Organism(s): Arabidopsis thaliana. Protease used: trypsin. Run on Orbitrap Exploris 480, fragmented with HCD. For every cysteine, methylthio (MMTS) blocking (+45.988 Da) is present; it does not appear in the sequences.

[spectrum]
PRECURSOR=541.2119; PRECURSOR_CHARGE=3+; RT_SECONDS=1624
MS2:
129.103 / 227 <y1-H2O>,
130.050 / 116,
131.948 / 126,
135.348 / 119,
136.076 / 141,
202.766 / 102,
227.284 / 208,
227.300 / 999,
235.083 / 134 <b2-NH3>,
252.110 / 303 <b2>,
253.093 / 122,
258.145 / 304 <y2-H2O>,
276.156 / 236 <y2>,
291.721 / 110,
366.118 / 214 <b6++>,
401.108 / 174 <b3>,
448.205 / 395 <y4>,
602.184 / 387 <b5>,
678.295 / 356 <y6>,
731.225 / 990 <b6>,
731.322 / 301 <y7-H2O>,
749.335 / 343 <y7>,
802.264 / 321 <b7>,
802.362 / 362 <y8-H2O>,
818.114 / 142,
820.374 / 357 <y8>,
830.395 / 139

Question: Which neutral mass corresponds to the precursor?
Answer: 1620.614 Da, which is the difference m/z − 1.00728 multiplied by 3.

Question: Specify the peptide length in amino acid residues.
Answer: A total of 15 residues.

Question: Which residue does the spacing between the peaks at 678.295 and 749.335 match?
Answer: The gap equals 71.040 and corresponds to alanine (A), which has a residue mass of 71.037.

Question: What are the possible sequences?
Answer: NHCSNEAAATEGDEK
Estimated confidence: secure, 99%

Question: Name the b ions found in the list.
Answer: b2, b3, b5, b6 and b7.

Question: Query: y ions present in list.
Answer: y2, y4, y6, y7 and y8.

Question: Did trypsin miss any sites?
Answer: Zero.